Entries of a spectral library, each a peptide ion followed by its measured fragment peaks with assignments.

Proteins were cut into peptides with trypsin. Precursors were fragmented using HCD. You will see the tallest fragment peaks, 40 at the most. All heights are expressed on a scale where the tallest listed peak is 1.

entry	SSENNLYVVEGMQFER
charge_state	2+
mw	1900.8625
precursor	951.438
110.072 -- 0.079
120.081 -- 0.061 <immonium F>
129.103 -- 0.095
136.076 -- 0.117 <immonium Y>
157.062 -- 0.069 <b2-H2O>
159.092 -- 0.051
173.129 -- 0.063
175.120 -- 0.265 <y1>
200.140 -- 0.051
229.094 -- 0.103 <internal-NN>
244.094 -- 0.055 <internal-EN>
286.104 -- 0.083 <b3-H2O>
342.178 -- 0.105 <internal-NNL>
451.232 -- 0.063 <y3>
470.153 -- 0.057
487.178 -- 0.070
497.163 -- 0.071
498.150 -- 0.091
515.176 -- 0.208 <b5-NH3>
532.200 -- 0.117 <b5>
579.293 -- 0.079 <y4>
583.239 -- 0.081
593.226 -- 0.085
600.267 -- 0.126
610.253 -- 0.062
611.236 -- 0.109
627.281 -- 0.064 <b6-H2O>
628.261 -- 0.161 <b6-NH3>
645.286 -- 0.174 <b6>
710.328 -- 0.054 <y5>
763.328 -- 0.064
767.353 -- 0.511 <y6>
791.324 -- 0.071 <b7-NH3>
896.397 -- 0.503 <y7>
995.466 -- 0.813 <y8>
1094.534 -- 0.874 <y9>
1257.599 -- 1.000 <y10>
1370.686 -- 0.200 <y11>
1484.740 -- 0.074
1485.719 -- 0.074
$$$$
Reliability: confident

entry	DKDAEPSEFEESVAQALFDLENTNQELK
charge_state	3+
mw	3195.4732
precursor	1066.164
120.081 -- 0.580 <immonium F>
129.103 -- 0.337 <y1-H2O>
130.087 -- 0.256 <y1-NH3>
147.113 -- 0.462 <y1>
200.104 -- 0.489 <internal-AQ>
260.198 -- 0.254 <y2>
271.141 -- 0.266 <internal-AQA>
314.136 -- 0.202 <internal-EPS>
359.157 -- 0.169 <b3>
376.188 -- 0.181 <internal-LFD>
389.241 -- 0.173 <y3>
541.225 -- 0.163 <b5-H2O>
559.237 -- 0.931 <b5>
590.246 -- 0.221 <internal-PSEFE>
631.348 -- 0.335 <y5>
673.775 -- 0.216 <b12-H2O++>
719.291 -- 0.382 <internal-PSEFEE>
723.309 -- 0.237 <b13-H2O++>
732.399 -- 0.332
767.836 -- 0.162 <b14++>
788.311 -- 0.204
806.323 -- 0.180
829.396 -- 0.259
846.435 -- 0.724 <y7>
867.384 -- 0.346 <b16++>
872.367 -- 0.255 <b8>
887.381 -- 0.206
958.447 -- 0.239 <y8-NH3>
975.477 -- 0.746 <y8>
1019.436 -- 0.177 <b9>
1088.562 -- 0.509 <y9>
1148.481 -- 0.162 <b10>
1186.566 -- 0.175 <y10-NH3>
1203.589 -- 0.842 <y10>
1333.636 -- 0.201 <y11-NH3>
1346.545 -- 0.214 <b12-H2O>
1350.658 -- 1.000 <y11>
1364.556 -- 0.165 <b12>
1463.724 -- 0.450
1534.732 -- 0.319
$$$$
Reliability: confident

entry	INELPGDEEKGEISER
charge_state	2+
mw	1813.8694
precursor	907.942
110.072 -- 0.131
129.103 -- 0.072
136.077 -- 0.044
175.120 -- 0.141 <y1>
195.088 -- 0.057
211.109 -- 0.047 <b2-NH3>
228.135 -- 0.314 <b2>
244.094 -- 0.137 <internal-NE>
258.109 -- 0.115
284.126 -- 0.054
329.143 -- 0.078
340.150 -- 0.073 <b3-NH3>
355.161 -- 0.055
357.178 -- 0.753 <b3>
391.194 -- 0.047 <y3>
426.176 -- 0.044
454.170 -- 0.043
470.264 -- 0.043 <b4>
504.282 -- 0.048 <y4>
656.293 -- 0.044 <internal-PGDEEK>
673.317 -- 0.487 <y12++>
690.344 -- 0.111 <y6>
729.860 -- 0.109 <y13++>
800.947 -- 0.132
813.465 -- 0.085
818.441 -- 0.081 <y7>
822.466 -- 0.241
831.474 -- 0.089
898.907 -- 0.049
899.426 -- 0.073 <precursor-NH3++>
947.486 -- 0.049 <y8>
1076.526 -- 0.104 <y9>
1109.554 -- 0.044
1223.594 -- 0.109
1248.570 -- 0.101 <y11>
1327.615 -- 0.044 <y12-H2O>
1328.611 -- 0.054 <y12-NH3>
1345.628 -- 1.000 <y12>
1360.653 -- 0.101
1412.625 -- 0.136
$$$$
Reliability: confident

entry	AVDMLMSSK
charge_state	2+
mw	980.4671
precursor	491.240
110.072 -- 0.049
120.081 -- 0.109
129.103 -- 0.119 <y1-H2O>
130.087 -- 0.040 <y1-NH3>
136.076 -- 0.048
143.118 -- 1.000 <a2>
147.113 -- 0.084 <y1>
169.098 -- 0.033
171.077 -- 0.030
171.113 -- 0.250 <b2>
175.120 -- 0.077
185.166 -- 0.107
186.124 -- 0.112
213.159 -- 0.046
215.104 -- 0.030 <internal-VD>
216.136 -- 0.033 <y2-H2O>
219.081 -- 0.077 <internal-MS>
221.130 -- 0.030
226.464 -- 0.025
234.146 -- 0.102 <y2>
244.167 -- 0.024
245.134 -- 0.040 <internal-ML>
247.076 -- 0.195 <internal-DM>
286.141 -- 0.120 <b3>
321.178 -- 0.237 <y3>
332.167 -- 0.035 <internal-LMS>
360.160 -- 0.193 <internal-DML>
434.212 -- 0.028 <y4-H2O>
452.219 -- 0.168 <y4>
522.306 -- 0.027
565.304 -- 0.116 <y5>
653.349 -- 0.041
671.378 -- 0.040
696.345 -- 0.101 <y6>
768.369 -- 0.076
770.430 -- 0.041
793.365 -- 0.028 <y7-H2O>
811.371 -- 0.362 <y7>
813.370 -- 0.066
877.433 -- 0.028
$$$$
Reliability: confident